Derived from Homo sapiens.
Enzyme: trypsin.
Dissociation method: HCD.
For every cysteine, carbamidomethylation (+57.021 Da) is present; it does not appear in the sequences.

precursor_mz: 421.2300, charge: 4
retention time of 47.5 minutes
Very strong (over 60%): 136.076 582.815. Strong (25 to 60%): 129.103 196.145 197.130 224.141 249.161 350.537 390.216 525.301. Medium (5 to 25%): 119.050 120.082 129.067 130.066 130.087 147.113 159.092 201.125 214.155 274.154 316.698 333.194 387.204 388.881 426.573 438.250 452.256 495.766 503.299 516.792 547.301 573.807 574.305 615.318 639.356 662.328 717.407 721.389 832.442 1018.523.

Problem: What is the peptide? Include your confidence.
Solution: QLYIDFRKDLGWK, fairly confident, 90%

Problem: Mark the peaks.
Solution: 120.082 -> Imm-F; 129.103 -> y1-H2O+; 130.087 -> y1-NH3+; 136.076 -> Imm-Y; 147.113 -> y1+; 159.092 -> Imm-W; 214.155 -> a2+; 224.141 -> b2-H2O+; 333.194 -> y2+; 350.537 -> y8+++; 387.204 -> b3-H2O+; 388.881 -> y9+++; 390.216 -> y3+; 426.573 -> y10+++; 503.299 -> y4+; 516.792 -> y8-NH3++; 525.301 -> y8++; 547.301 -> int DFRK; 573.807 -> y9-H2O++; 574.305 -> y9-NH3++; 582.815 -> y9++; 615.318 -> b5-H2O+; 639.356 -> y10++

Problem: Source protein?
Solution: Transforming growth factor beta-1 proprotein (TGFB1, P01137), residues 297 to 309.